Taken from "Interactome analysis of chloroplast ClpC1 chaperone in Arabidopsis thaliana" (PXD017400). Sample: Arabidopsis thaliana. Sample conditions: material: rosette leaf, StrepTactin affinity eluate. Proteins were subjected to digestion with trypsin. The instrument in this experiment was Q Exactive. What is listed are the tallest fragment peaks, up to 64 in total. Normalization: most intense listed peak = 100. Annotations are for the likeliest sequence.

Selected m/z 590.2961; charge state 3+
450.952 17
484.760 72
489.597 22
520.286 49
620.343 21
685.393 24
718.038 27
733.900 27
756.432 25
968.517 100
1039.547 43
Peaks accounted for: y9 at 968.517, y9^2+ at 484.760, y10^2+ at 520.286, y10 at 1039.547, y7 at 756.432, y6 at 685.393, y12^2+ at 620.343
Suggested sequence: STDPESIAPDAPRPTSK (confidence 0.90)
Precursor error: +1.4 ppm; Matched intensity: 78%; Bonds covered: 5 of 16; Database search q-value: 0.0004; Order taken from the database: S1-E5, S6-I7, P9-D10, P12-K17